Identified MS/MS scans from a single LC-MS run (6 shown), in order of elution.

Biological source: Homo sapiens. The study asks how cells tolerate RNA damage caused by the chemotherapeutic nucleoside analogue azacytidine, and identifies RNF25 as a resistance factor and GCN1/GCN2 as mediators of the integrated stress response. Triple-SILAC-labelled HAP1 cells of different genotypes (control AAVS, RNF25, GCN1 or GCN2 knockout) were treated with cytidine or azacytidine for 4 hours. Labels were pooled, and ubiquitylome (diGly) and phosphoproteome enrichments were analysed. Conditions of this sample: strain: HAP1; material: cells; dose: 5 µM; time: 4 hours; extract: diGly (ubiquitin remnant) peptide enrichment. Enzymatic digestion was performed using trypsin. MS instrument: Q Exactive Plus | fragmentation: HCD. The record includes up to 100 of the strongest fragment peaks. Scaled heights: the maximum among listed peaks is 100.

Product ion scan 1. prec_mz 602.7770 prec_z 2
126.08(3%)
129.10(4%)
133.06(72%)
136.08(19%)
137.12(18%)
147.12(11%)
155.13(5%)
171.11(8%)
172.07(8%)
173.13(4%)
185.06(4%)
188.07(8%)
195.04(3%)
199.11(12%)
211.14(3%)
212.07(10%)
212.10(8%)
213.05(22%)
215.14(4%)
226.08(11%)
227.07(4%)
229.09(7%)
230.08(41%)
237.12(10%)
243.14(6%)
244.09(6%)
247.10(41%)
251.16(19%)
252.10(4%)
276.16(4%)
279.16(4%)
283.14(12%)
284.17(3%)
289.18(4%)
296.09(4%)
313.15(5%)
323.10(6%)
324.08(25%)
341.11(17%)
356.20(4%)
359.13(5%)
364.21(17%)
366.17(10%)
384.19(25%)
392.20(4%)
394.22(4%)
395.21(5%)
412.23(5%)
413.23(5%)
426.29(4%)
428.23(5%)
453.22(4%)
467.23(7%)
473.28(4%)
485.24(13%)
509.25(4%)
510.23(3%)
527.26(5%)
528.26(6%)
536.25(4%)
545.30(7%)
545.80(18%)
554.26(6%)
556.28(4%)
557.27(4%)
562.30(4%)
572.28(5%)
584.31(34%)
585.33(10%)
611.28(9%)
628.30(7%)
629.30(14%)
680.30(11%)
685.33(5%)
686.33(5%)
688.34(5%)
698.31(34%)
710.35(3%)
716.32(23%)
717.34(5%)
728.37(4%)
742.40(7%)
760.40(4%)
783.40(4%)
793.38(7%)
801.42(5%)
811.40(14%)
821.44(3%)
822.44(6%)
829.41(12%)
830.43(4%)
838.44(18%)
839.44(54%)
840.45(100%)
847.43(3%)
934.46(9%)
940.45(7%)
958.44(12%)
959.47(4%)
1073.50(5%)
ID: TPNATSGSLENN
Assignment confidence: 0.99
Runners-up: -
Bond coverage: 8 of 11
Stretches of unproven order: T1-P2, S6-S8
Peak annotations:
133.06  y1
171.11  a2
199.11  b2
229.09  y2-18
230.08  y2-17
247.10  y2
283.14  PNA internal
313.15  b3
384.19  b4
467.23  b5-18
485.24  b5
554.26  b6-18
611.28  b7-18
698.31  b8-18
716.32  b8
811.40  b9-18
829.41  b9
940.45  b10-18
958.44  b10

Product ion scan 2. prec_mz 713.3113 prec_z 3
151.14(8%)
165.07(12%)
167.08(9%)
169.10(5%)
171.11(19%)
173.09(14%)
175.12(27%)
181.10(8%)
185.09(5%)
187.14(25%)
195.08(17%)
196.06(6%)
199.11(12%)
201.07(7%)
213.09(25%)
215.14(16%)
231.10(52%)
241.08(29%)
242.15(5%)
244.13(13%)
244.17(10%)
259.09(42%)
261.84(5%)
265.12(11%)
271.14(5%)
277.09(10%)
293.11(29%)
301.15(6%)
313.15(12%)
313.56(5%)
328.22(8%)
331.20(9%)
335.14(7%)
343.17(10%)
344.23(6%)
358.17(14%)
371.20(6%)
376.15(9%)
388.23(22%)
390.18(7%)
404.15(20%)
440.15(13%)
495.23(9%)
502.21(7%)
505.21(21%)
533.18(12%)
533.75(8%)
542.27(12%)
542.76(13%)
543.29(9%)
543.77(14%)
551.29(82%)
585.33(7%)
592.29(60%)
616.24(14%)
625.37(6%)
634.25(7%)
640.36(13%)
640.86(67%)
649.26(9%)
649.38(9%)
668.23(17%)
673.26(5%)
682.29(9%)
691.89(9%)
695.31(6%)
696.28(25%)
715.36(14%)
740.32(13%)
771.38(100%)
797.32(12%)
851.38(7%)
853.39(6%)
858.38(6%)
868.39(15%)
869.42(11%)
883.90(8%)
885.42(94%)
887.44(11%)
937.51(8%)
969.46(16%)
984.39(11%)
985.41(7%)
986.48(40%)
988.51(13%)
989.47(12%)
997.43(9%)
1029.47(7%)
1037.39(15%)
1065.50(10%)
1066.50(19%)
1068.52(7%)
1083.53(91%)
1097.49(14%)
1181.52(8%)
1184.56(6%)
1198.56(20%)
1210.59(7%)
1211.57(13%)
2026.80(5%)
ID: EEYEM[+15.9949]K[+114.0429]DPTNGYYNVR
Assignment confidence: 0.99
Runners-up: -
Bond coverage: 9 of 15
Stretches of unproven order: Y3-K6, G11-Y12, N14-V15
Peak annotations:
171.11  PT-28 internal
175.12  y1
181.10  PT-18 internal
185.09  DP-28 internal
199.11  PT internal
213.09  DP internal
231.10  a2
241.08  b2-18
259.09  b2
265.12  EY-28 internal
277.09  EM[+15.9949] internal
293.11  EY internal
313.15  PTN internal
335.14  NGY internal
358.17  K[+114.0429]D internal
388.23  y3
390.18  M[+15.9949]K[+114.0429] internal
404.15  b3-18
440.15  YEM[+15.9949] internal
505.21  M[+15.9949]K[+114.0429]D internal
533.18  b4-18
533.75  y9-17(2+)
542.27  y9(2+)
542.76  y9(2+) M+1
551.29  y4
634.25  EM[+15.9949]K[+114.0429]D internal
682.29  YEM[+15.9949]K[+114.0429] internal
771.38  y6
868.39  y7-17
885.42  y7
969.46  y8-17
986.48  y8
1037.39  b7-18
1066.50  y9-17
1083.53  y9
1181.52  y10-17
1198.56  y10

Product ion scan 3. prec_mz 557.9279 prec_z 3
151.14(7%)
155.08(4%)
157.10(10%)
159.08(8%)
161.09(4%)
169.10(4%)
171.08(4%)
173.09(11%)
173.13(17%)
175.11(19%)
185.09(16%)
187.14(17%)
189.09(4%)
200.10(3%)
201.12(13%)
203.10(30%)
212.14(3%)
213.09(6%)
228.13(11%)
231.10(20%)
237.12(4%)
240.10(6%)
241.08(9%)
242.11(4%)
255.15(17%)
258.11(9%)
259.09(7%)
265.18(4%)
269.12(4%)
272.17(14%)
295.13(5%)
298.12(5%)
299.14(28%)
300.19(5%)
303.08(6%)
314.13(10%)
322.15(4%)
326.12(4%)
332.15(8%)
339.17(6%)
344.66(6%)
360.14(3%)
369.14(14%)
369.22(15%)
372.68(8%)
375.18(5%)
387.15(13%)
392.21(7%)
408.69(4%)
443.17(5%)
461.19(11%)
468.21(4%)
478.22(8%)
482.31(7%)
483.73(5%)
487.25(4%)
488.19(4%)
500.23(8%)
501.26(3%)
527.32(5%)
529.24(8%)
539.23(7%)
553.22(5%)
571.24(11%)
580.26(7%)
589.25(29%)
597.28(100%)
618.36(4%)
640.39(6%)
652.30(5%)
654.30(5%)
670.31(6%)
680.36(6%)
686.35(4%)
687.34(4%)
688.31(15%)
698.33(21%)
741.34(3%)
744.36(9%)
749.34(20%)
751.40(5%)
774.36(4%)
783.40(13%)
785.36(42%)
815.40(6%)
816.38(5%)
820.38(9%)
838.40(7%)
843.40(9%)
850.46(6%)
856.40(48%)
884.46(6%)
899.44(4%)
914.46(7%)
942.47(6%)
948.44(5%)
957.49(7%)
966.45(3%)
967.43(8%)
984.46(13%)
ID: TTEEQVQASTPC[+125.0477]PR
Assignment confidence: 0.90
Runners-up: -
Peak annotations:
159.08  AS internal
161.09  ST-28 internal
171.08  ST-18 internal
175.11  a2
185.09  b2-18
189.09  ST internal
200.10  QA internal
203.10  b2
213.09  TE-18 internal
228.13  QV internal
231.10  TE internal
240.10  EQ-18 internal
241.08  EE-18 internal
255.15  y2-17
258.11  EQ internal
259.09  EE internal
272.17  y2
298.12  PC[+125.0477]-28 internal
299.14  y4(2+)
314.13  b3-18
326.12  PC[+125.0477] internal
332.15  b3
360.14  TEE internal
369.14  EEQ-18 internal
387.15  EEQ internal
461.19  b4
483.73  y8-18(2+)
500.23  y3
571.24  b5-18
580.26  y4-17
589.25  b5
597.28  y4
670.31  b6-18
688.31  b6
698.33  y5
785.36  y6
856.40  y7
966.45  y8-18
967.43  y8-17
984.46  y8

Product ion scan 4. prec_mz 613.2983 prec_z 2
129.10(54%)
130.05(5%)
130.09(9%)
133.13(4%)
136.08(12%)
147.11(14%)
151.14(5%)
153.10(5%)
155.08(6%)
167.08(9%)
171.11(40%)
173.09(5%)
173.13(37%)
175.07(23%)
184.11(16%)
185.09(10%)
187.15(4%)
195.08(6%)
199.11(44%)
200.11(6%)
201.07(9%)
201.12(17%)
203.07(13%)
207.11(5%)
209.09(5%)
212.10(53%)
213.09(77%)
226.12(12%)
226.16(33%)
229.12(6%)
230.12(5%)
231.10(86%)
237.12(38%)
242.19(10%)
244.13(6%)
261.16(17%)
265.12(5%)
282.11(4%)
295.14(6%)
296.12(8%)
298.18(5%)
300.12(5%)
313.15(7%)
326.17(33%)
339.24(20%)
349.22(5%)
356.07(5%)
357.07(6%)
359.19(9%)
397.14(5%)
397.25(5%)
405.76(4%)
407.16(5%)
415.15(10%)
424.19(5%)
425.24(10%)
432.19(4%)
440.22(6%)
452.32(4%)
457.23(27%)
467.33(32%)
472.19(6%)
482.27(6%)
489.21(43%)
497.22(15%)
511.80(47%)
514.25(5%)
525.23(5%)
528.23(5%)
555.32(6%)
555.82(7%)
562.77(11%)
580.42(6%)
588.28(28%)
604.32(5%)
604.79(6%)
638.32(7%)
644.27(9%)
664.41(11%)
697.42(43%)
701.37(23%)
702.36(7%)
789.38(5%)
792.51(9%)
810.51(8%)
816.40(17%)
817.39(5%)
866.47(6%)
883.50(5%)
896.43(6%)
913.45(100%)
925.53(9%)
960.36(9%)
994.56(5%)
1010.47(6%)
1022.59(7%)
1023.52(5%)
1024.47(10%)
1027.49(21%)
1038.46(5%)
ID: TPNPDIVC[+125.0477]NK
Assignment confidence: 0.90
Runners-up: -
Peak annotations:
129.10  y1-18
130.09  y1-17
147.11  y1
171.11  a2
199.11  b2
244.13  y2-17
261.16  y2
295.14  b3-18
296.12  b3-17
313.15  b3
326.17  PDI internal
424.19  PNPD internal
425.24  PDIV internal
440.22  NPDI internal
457.23  y7(2+)
472.19  y3-17
489.21  y3
514.25  y8(2+)
525.23  b5
562.77  y9(2+)
588.28  y4
604.79  p-17(2+)
638.32  b6
701.37  y5
816.40  y6
896.43  y7-17
913.45  y7
1027.49  y8

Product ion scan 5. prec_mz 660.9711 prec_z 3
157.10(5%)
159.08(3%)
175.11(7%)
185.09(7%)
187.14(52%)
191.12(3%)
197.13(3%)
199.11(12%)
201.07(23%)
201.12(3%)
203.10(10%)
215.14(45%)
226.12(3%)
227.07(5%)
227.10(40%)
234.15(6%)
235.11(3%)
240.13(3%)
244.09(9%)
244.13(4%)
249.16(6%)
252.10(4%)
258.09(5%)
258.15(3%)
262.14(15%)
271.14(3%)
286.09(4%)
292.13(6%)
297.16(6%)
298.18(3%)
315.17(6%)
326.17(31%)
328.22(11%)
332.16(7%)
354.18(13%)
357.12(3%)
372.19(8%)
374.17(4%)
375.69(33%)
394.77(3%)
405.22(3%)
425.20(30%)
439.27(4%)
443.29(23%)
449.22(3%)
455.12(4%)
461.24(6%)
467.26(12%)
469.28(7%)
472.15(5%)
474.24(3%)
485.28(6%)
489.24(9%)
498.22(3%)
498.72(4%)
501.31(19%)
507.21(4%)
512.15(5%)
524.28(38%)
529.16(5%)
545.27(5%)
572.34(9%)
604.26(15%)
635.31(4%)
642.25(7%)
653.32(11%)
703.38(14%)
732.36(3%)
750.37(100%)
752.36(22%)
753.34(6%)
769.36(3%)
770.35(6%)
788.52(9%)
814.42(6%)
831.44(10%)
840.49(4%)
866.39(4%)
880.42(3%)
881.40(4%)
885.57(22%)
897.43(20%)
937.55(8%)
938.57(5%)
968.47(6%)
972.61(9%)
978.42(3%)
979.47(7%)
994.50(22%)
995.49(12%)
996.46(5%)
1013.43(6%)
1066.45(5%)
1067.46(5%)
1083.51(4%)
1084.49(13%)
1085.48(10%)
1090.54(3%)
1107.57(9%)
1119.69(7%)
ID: EK[+114.0429]LGC[+125.0477]QDAFPEVYDK
Assignment confidence: 0.90
Runners-up: -
Peak annotations:
244.13  y2-18
262.14  y2
326.17  PEV internal
354.18  b2-18
372.19  b2
374.17  FPE internal
375.69  y6(2+)
425.20  y3
449.22  y7(2+)
467.26  b3-18
472.15  C[+125.0477]QD internal
485.28  b3
489.24  PEVY internal
498.22  b7-18(2+)
507.21  EVYD internal
524.28  y4
604.26  PEVYD internal
635.31  y5-18
653.32  y5
732.36  y6-18
750.37  y6
770.35  b5
897.43  y7
968.47  y8
1013.43  b7
1066.45  b8-18
1067.46  b8-17
1083.51  y9
1084.49  b8

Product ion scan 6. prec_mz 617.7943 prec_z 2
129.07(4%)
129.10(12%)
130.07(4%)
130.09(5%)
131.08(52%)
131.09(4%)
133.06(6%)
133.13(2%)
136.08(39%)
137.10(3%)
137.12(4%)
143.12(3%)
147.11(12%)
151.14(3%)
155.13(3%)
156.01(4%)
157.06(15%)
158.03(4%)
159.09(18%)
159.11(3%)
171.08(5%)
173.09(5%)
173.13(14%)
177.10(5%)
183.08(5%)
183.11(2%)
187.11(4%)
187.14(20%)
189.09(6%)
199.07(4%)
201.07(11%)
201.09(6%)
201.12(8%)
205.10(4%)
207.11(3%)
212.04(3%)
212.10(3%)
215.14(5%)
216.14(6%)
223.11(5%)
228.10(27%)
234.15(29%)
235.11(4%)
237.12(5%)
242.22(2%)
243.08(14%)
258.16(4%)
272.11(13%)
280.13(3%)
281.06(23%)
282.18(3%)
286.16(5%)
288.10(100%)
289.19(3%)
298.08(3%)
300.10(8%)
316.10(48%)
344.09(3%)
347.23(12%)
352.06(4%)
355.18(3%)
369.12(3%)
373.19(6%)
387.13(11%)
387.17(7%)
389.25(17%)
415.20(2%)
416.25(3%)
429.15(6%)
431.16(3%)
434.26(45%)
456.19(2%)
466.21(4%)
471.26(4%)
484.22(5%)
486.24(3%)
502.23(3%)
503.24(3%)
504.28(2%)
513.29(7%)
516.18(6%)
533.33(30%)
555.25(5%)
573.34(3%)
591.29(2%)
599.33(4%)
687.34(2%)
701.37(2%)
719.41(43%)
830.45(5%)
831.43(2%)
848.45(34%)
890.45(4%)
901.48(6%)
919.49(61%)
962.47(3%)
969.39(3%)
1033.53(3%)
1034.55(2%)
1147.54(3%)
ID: SC[+125.0477]AEWVSLSK
Assignment confidence: 0.90
Runners-up: -
Peak annotations:
129.10  y1-18
130.09  y1-17
147.11  y1
159.09  immonium W
159.11  VS-28 internal
173.09  AE-28 internal
173.13  SL-28 internal
183.08  AE-18 internal
183.11  SL-18 internal
187.11  VS internal
201.09  AE internal
201.12  SL internal
216.14  y2-18
234.15  y2
258.16  y5-18(2+)
272.11  C[+125.0477]A-28 internal
286.16  WV internal
288.10  a2
298.08  b2-18
300.10  C[+125.0477]A internal
316.10  b2
347.23  y3
355.18  WVS-18 internal
373.19  WVS internal
387.13  b3
416.25  y4-18
429.15  C[+125.0477]AE internal
434.26  y4
486.24  AEWV internal
502.23  EWVS internal
516.18  b4
533.33  y5
719.41  y6
830.45  y7-18
831.43  y7-17
848.45  y7
901.48  y8-18
919.49  y8
1147.54  y9